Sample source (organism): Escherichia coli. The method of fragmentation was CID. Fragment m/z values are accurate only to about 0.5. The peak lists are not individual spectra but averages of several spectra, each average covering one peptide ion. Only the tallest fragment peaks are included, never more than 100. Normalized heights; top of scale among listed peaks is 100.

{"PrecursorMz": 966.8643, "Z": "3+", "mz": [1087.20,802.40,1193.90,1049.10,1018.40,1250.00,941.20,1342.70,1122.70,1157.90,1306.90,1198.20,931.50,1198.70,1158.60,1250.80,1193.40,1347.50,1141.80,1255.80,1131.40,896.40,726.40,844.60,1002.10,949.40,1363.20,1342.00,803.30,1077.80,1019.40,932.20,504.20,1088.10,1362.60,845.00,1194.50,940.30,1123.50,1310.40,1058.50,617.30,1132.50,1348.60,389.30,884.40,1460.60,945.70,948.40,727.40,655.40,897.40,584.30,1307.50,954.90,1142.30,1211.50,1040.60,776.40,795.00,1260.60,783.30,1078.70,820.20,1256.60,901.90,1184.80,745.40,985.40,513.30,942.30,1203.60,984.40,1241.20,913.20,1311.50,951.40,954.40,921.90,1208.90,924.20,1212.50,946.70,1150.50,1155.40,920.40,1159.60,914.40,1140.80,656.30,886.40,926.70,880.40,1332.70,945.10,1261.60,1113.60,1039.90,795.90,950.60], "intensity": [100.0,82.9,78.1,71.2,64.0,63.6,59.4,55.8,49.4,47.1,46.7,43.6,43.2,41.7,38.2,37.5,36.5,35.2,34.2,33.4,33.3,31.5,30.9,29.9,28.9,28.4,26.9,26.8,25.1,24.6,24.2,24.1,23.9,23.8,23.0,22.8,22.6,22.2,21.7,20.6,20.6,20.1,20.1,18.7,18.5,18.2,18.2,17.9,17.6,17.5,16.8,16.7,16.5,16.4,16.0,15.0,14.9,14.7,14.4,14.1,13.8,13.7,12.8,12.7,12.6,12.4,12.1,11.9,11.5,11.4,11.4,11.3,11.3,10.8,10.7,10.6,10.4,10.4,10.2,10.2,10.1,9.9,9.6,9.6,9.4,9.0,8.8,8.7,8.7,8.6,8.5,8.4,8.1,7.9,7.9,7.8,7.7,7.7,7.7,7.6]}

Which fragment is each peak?
| m/z | ion |
|---|---|
| 389.30 | y3 |
| 504.20 | y4 |
| 513.30 | b5 |
| 584.30 | b6 |
| 617.30 | y5 |
| 655.40 | b7 |
| 656.30 | b7 isotope |
| 726.40 | b8 |
| 727.40 | b8 isotope |
| 745.40 | y6 |
| 776.40 | b16^2+ |
| 783.30 | b9 |
| 795.00 | y14^2+ |
| 802.40 | y7 |
| 803.30 | y7 isotope |
| 820.20 | b17^2+ |
| 844.60 | y15^2+ |
| 884.40 | b18^2+ |
| 896.40 | b10 |
| 897.40 | b10 isotope |
| 901.90 | y16^2+ |
| 931.50 | y8 |
| 941.20 | b19^2+ |
| 949.40 | b11-H2O |
| 950.60 | b11-H2O isotope |
| 984.40 | b20^2+ |
| 1002.10 | y18^2+ |
| 1018.40 | y9 |
| 1019.40 | y9 isotope |
| 1039.90 | b21-H2O^2+ |
| 1049.10 | b21^2+ |
| 1058.50 | y19^2+ |
| 1087.20 | y20^2+ |
| 1122.70 | y21^2+ |
| 1131.40 | y10 |
| 1132.50 | y10 isotope |
| 1141.80 | b23^2+ |
| 1157.90 | y22^2+ |
| 1193.90 | y23^2+ |
| 1198.20 | b24^2+ |
| 1211.50 | b13 |
| 1212.50 | b13 isotope |
| 1250.00 | y24^2+ |
| 1255.80 | b25^2+ |
| 1260.60 | y11 |
| 1261.60 | y11 isotope |
| 1306.90 | y25^2+ |
| 1342.70 | y26^2+ |
| 1347.50 | y12 |
| 1348.60 | y12 isotope |
| 1362.60 | b27^2+ |
| 1460.60 | y13 |

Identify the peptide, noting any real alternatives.
SKAILAAAGIAEDVKISELSEGQIDTLR (secure)

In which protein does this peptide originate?
Small ribosomal subunit protein uS13 (rpsM, P0A7S9), residues 30 to 57.

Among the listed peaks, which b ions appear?
b5, b6, b7, b8, b9, b10, b13, b16, b17, b18, b19, b20, b21, b23, b24, b25 and b27.